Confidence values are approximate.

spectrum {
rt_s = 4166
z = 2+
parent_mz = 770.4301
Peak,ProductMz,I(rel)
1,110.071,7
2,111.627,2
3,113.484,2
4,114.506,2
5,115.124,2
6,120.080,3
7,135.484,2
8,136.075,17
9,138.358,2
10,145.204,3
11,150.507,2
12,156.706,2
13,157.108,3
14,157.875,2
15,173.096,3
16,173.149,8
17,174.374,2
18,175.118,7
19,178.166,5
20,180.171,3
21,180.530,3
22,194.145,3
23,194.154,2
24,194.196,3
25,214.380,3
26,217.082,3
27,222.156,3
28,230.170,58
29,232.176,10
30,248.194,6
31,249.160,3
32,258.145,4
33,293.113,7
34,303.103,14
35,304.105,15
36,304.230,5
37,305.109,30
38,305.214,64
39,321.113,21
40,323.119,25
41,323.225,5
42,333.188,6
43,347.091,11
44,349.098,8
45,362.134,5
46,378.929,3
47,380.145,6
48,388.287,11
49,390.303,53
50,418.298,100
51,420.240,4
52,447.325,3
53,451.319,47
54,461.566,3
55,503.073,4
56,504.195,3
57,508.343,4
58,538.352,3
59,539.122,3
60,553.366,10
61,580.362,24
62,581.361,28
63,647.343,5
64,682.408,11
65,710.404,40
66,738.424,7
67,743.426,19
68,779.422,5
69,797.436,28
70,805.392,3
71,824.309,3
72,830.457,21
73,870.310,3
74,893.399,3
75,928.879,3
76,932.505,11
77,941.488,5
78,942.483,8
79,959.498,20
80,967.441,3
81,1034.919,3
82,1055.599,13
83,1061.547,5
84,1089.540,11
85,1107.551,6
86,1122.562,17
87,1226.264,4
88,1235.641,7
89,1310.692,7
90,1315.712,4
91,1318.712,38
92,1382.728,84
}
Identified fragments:
451.32  y1
580.36  y2
743.43  y3
830.46  y4
959.50  y5
1122.56  y6
418.30  b1
581.36  b2
710.40  b3
797.44  b4
1089.54  b6
941.49  y5-H2O
779.42  b4-H2O
942.48  b5-H2O
390.30  a1
553.37  a2
682.41  a3
1061.55  a6
217.08  ES internal
293.11  YE internal
362.13  YES-H2O internal
380.15  YES internal
136.08  Y immonium
305.21  tag ion
Assignment: (+304.21)-LYESYEK(+304.21) - 99%
Mass error: -1.4 ppm
Protein match: Ribonucleoside-diphosphate reductase large subunit (Rrm1, P07742)
Location: 370-376
Species: Mus musculus
Order not fixed by the main ion series: none

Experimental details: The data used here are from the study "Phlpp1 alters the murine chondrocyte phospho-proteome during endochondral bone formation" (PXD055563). Organism(s): Mus musculus. Sample conditions: material: chondrocytes; extract: total protein (unenriched); fraction: 05. The protein sample was treated with trypsin for digestion. For these measurements the instrument was Orbitrap Fusion Lumos.